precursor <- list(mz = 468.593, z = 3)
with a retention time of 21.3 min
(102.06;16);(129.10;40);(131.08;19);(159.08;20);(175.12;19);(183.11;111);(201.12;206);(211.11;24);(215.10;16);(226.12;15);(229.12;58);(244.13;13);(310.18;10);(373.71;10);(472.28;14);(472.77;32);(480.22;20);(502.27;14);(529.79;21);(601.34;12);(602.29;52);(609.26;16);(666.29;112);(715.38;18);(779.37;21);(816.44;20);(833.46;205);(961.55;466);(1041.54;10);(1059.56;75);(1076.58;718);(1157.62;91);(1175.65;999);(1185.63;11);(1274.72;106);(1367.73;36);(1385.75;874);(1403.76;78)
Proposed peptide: EVVDKSQVSRTR
Reliability: 99%
Modifications: none | Share of listed intensity explained: 68% | Bonds covered: 7 of 11 | Source protein: Lethal(3)malignant brain tumor-like protein 2 (L3MBTL2, Q969R5) | Measured neutral mass: 1402.757 Da | Order not fixed by the main ion series: Q7-T11
Ion assignments: [(1175.65, "y10+"), (1076.58, "y9+"), (961.55, "y8+"), (201.12, "a2+"), (833.46, "y7+"), (1274.72, "y11+"), (1403.76, "prec+"), (1059.56, "y9-NH3+"), (229.12, "b2+"), (472.77, "y8-NH3++"), (211.11, "b2-H2O+"), (529.79, "y9-H2O++"), (816.44, "y7-NH3+"), (175.12, "y1+"), (215.10, "internal VD"), (102.06, "a1+"), (502.27, "y4-NH3+"), (472.28, "y8-H2O++"), (244.13, "internal DK"), (601.34, "y5-NH3+"), (310.18, "b3-H2O+"), (373.71, "y6++")]

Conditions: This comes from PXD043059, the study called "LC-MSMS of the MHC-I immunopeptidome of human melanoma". The sample was taken from Homo sapiens. The sample: extract: MHC class I immunoprecipitated peptides. Digestion protocol: none (no protease). The mass spectrometer used for acquisition was orbitrap.